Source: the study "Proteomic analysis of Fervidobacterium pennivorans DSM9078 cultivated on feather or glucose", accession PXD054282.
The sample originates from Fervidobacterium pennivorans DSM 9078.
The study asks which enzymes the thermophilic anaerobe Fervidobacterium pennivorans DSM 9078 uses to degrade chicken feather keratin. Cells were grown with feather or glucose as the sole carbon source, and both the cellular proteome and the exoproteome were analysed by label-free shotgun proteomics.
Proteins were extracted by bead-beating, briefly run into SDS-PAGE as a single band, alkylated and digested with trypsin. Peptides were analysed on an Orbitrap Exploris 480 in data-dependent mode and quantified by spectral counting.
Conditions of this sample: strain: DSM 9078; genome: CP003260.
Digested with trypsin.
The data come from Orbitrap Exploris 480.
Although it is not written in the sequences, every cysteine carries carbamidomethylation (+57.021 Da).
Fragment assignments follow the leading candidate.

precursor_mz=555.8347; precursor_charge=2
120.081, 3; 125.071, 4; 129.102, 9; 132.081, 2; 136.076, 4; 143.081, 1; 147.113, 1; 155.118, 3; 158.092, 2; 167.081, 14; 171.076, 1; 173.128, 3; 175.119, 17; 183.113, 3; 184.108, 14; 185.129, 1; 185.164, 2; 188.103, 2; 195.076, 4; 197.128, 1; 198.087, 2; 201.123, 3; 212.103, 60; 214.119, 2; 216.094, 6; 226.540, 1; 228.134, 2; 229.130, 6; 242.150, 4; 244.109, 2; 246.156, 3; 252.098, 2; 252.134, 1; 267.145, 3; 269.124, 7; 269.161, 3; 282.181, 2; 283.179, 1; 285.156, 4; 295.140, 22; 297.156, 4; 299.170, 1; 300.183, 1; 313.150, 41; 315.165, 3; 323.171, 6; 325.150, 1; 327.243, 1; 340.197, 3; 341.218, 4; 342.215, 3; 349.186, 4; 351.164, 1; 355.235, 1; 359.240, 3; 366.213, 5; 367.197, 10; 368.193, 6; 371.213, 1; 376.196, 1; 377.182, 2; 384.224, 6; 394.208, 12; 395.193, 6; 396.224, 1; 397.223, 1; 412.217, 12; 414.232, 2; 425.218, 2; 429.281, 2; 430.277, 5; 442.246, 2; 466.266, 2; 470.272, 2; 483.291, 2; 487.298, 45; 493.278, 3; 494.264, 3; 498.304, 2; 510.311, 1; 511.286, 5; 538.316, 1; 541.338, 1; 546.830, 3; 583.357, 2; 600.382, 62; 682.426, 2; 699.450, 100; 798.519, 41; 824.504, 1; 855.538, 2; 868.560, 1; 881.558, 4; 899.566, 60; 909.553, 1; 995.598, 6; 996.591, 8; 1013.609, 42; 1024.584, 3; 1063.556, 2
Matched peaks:
| m/z | ion |
|---|---|
| 699.450 | y7 |
| 600.382 | y6 |
| 212.103 | b2 |
| 899.566 | y9 |
| 487.298 | y5 |
| 1013.609 | y10 |
| 798.519 | y8 |
| 313.150 | b3 |
| 295.140 | b3-H2O |
| 175.119 | y1 |
| 184.108 | a2 |
| 394.208 | b4-H2O |
| 412.217 | b4 |
| 996.591 | y10-NH3 |
| 995.598 | y10-H2O |
| 384.224 | a4 |
| 395.193 | b4-NH3 |
| 229.130 | y2-NH3 |
| 430.277 | y4 |
| 511.286 | b5 |
| 242.150 | internal LGA |
| 297.156 | internal NTV-H2O |
| 285.156 | a3 |
| 341.218 | internal VLGA |
| 195.076 | b2-NH3 |
| 881.558 | y9-H2O |
| 546.830 | p-H2O 2+ |
| 246.156 | y2 |
| 342.215 | y3-NH3 |
| 201.123 | internal TV |
| 173.128 | internal TV-CO |
| 183.113 | internal TV-H2O |
| 315.165 | internal NTV |
| 494.264 | b5-NH3 |
| 359.240 | y3 |
| 493.278 | b5-H2O |
| 498.304 | y10-H2O 2+ |
| 158.092 | y1-NH3 |
| 583.357 | y6-NH3 |
| 483.291 | a5 |
| 470.272 | y5-NH3 |
| 682.426 | y7-NH3 |
| 414.232 | internal NTVV |
| 355.235 | internal LGAI |
| 185.129 | internal AI |
Candidate sequences:
- PNTVVLGAIAR (confidence 99%)
Modifications: none
Error: -0.8 ppm
Share of listed intensity explained: 81%
Backbone bonds with an ion: 10 of 10
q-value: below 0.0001
Species: Fervidobacterium pennivorans
Cleavage: one end was not made by the enzyme
Stretches of unproven order: none